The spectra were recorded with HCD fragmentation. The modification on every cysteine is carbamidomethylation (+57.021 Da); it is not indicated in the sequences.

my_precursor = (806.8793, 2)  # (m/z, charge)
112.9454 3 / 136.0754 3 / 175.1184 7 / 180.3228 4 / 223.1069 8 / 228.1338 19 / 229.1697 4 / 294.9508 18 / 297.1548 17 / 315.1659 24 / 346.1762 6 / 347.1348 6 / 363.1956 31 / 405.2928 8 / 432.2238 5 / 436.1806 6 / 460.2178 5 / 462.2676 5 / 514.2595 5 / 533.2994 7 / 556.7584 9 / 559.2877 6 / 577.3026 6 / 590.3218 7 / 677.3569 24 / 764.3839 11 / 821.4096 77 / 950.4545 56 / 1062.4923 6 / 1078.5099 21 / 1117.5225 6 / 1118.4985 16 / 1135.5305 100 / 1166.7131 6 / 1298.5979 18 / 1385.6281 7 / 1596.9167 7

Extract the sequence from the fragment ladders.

Neutral precursor mass: 1611.744 Da, from m/z 806.8793 at charge 2+.

y ladder (C-terminus first), start = water + proton (19.018):
y1 175.1184: +156.1006 = R
y3 363.1956: +188.0772 = a gap (could be G + M, or S + T, in either order)
y4 462.2676: +99.0720 = V
y5 533.2994: +71.0318 = A
y6 590.3218: +57.0224 = G
y7 677.3569: +87.0351 = S
y8 764.3839: +87.0270 = S
y9 821.4096: +57.0257 = G
y10 950.4545: +129.0449 = E
y11 1078.5099: +128.0554 = Q
y12 1135.5305: +57.0206 = G
y13 1298.5979: +163.0674 = Y
y14 1385.6281: +87.0302 = S
Subtract the last y ion from the whole peptide (MH+): 227.12 = a gap (could be A + R, or L/I + N, or Q + V, in either order)

The b ladder begins at 1.007 (a proton) and is read from the N-terminus:
b(n) 228.1338: +227.1265 = a gap (could be A + R, or L/I + N, or Q + V, in either order)
b(n) 315.1659: +87.0321 = S

Reading, N- to C-terminus: <gap 227.1265>SYGQEGSSGAV<gap 188.0772>R (unresolved stretches are given as masses).

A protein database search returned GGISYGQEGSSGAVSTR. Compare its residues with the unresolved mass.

GGI weighs 227.127, for the gap of 227.1265.
ST weighs 188.080, for the gap of 188.0772.
Whole peptide: calculated 1611.749 Da, measured 1611.744.

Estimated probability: 0.99
Fragment ions:
  136.0754 imm Y
  175.1184 y1
  228.1338 b3
  297.1548 b4-H2O
  315.1659 b4
  363.1956 y3
  436.1806 internal SYGQ
  460.2178 b5-H2O
  462.2676 y4
  533.2994 y5
  590.3218 y6
  677.3569 y7
  764.3839 y8
  821.4096 y9
  950.4545 y10
  1078.5099 y11
  1117.5225 y12-H2O
  1118.4985 y12-NH3
  1135.5305 y12
  1298.5979 y13
  1385.6281 y14